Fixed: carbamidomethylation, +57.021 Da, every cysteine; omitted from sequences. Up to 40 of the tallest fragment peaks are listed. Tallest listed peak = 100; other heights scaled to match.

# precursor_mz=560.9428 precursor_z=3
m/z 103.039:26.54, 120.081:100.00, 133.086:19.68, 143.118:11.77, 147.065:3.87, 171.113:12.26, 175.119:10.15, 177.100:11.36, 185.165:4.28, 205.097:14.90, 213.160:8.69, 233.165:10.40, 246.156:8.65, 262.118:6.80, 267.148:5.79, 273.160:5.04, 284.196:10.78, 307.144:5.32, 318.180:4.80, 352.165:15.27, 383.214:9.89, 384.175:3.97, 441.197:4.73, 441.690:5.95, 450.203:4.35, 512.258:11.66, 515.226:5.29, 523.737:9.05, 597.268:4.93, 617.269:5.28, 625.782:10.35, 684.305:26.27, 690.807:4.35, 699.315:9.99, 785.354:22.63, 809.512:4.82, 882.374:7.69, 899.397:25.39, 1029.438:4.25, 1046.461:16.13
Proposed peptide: LGIFGFFNTGDEHAR
Est. probability: 0.99
PTMs: none
Intensity explained: 81%
From protein: Carboxylic ester hydrolase (CES1, A0ABI7W0U3)
Precursor neutral mass: 1679.807 Da
Fragment matches:
175.119,y1 +R
246.156,y2 +A
383.214,y3 +H
512.258,y4 +E
684.305,y6 +GD
785.354,y7 +T
899.397,y8 +N
450.203,y8++
1046.461,y9 +F
523.737,y9++
597.268,y10++ +F
625.782,y11++ +G
699.315,y12++ +F
171.113,b2 +LG
284.196,b3 +I
384.175,y7-H2O++
882.374,y8-NH3
441.197,y8-H2O++
441.690,y8-NH3++
1029.438,y9-NH3
515.226,y9-NH3++
617.269,y11-NH3++
690.807,y12-NH3++
143.118,a2
177.100,internal FG-CO
205.097,internal FG
262.118,internal FN
318.180,internal GIF
352.165,internal FGF
120.081,immonium F

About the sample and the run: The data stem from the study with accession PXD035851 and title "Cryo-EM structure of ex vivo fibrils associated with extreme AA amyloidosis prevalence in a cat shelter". Organism of origin: Felis catus. AA amyloid fibrils were extracted post-mortem from the kidney of a domestic short hair cat that died of renal failure in a shelter with high AA amyloidosis prevalence. The fibril extract was analysed by cryo-EM for structure and by LC-MS/MS to identify the fibril protein (serum amyloid A). There is a single proteomics run and no comparison groups. Recorded for this sample: strain: domestic short hair; material: kidney; health: AA amyloidosis with renal failure; setting: animal shelter. Proteins were subjected to digestion with trypsin. Recorded with HCD fragmentation (instrument: Q Exactive).